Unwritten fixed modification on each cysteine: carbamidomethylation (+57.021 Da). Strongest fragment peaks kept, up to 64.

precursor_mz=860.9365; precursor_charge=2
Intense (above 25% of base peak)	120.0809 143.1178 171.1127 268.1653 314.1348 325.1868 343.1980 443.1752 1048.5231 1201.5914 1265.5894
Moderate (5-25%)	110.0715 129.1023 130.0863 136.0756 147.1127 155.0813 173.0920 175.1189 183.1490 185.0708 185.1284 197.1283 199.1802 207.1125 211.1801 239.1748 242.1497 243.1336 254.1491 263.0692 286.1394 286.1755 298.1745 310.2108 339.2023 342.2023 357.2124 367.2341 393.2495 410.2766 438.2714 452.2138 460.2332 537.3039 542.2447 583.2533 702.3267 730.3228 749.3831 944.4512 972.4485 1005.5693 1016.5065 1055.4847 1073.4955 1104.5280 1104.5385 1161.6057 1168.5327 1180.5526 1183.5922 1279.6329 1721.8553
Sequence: AVATLPPEQM(ox)FELMK (medium, 65%); alternatively AVATLPPEQMFELM(ox)K (very low, 30%)
Assignments, assuming the first: F immonium 120.0809, y1-H2O+ 129.1023, y1-NH3+ 130.0863, a2+ 143.1178, y1+ 147.1127, internal AT-H2O 155.0813, b2+ 171.1127, internal AT 173.0920, b3+ 242.1497, internal EL 243.1336, internal ATL-H2O 268.1653, internal ATL 286.1755, b4-H2O+ 325.1868, b4+ 343.1980, b5-H2O+ 438.2714, internal PPEQ 452.2138, y9-CH4SO+ 1104.5385, y9+ 1168.5327, b11+ 1201.5914, y10+ 1265.5894

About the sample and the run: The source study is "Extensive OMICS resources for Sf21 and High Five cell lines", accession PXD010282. The study's record names Spodoptera frugiperda and Trichoplusia ni. Conditions of this sample: strain: Sf21; material: cells; extract: tryptic peptides, high pH reversed-phase prefractionated; method: MaxQuant Andromeda peak list, HCD FTMS. The protease here was trypsin. Where isotope peaks gave a fragment's charge, it was converted to its singly charged m/z.